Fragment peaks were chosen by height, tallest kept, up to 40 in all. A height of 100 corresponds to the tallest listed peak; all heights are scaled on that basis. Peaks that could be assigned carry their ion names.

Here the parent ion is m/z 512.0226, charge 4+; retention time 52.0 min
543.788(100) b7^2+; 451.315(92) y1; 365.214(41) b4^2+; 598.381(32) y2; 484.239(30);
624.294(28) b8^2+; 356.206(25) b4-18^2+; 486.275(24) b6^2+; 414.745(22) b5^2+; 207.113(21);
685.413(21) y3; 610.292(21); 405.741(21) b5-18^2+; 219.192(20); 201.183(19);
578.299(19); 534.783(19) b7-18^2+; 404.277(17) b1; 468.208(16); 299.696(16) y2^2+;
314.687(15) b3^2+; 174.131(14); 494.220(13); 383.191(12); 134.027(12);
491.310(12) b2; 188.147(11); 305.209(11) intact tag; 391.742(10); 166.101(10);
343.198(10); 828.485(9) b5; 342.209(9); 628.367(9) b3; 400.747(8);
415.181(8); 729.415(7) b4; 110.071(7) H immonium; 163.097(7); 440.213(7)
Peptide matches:
1. [+304.2054]-VSHTVE[+14.0157]DC[+58.0055]LSFK[+304.2054] [35%]
2. other [65%]

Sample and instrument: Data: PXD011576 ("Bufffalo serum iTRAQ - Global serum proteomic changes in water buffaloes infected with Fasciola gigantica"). Organism: Bos taurus. Recorded for this sample: material: serum; extract: abundant protein depletion (ProteoMiner), tryptic peptides. The enzyme used for digestion was trypsin. Recorded with HCD fragmentation (instrument: LTQ Orbitrap).